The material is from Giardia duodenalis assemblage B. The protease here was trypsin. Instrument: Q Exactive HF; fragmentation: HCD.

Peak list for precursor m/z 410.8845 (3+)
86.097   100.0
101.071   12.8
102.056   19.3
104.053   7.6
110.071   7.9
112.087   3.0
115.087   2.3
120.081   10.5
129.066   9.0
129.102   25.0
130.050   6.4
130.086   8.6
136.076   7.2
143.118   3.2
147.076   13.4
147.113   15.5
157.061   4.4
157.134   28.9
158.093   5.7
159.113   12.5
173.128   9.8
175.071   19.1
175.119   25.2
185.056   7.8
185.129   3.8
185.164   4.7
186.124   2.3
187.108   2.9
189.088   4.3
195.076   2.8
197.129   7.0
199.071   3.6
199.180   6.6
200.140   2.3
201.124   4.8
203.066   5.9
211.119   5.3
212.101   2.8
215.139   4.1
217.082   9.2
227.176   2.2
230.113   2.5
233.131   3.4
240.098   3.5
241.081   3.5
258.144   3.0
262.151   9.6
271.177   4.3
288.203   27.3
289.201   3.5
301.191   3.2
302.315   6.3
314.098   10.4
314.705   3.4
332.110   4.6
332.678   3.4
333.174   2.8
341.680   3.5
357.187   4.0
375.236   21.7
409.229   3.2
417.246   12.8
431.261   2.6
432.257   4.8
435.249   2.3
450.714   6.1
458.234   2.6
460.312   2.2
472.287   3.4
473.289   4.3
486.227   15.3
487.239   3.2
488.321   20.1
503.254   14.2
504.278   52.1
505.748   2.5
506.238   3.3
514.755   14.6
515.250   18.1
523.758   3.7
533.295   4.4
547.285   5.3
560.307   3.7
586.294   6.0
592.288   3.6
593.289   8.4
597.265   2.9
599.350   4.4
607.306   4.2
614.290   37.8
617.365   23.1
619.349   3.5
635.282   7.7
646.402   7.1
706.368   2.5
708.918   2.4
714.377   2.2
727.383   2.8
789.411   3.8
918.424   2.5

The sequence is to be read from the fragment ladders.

Taking the precursor at m/z 410.8845 with its charge of 3+, we get a neutral mass of 1229.632 Da.

y ladder, starting at 19.018 for water plus a proton, read from the C-terminus:
y1 175.119: +156.101 = R
y2 288.203: +113.084 = L/I
y3 417.246: +129.043 = E
y4 504.278: +87.032 = S
y5 617.365: +113.087 = L/I
Last y ion to whole peptide (MH+): 613.27 = residues not identified by this step

b series read N-terminus first; origin at a proton (1.007):
b 357.187: +356.180 = residues not identified by this step
b 486.227: +129.040 = E
b 614.290: +128.063 = Q
b 727.383: +113.093 = L/I

Partial sequence: <356.180>EQLSELR. L stands for leucine or isoleucine, which have the same mass.

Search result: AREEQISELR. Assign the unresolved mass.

356.180 = ARE (calculated 356.181)
Whole peptide: calculated 1229.636 Da, measured 1229.632.

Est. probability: 99%
Annotation:
175.119 y1+
288.203 y2+
417.246 y3+
504.278 y4+
617.365 y5+
357.187 b3+
486.227 b4+
614.290 b5+
727.383 b6+
158.093 y1-NH3+
271.177 y2-NH3+
599.350 y5-H2O+
211.119 b2-NH3+
597.265 b5-NH3+
458.234 a4+
586.294 a5+
86.097 imm L/I
101.071 imm Q
102.056 imm E
112.087 imm R-NH3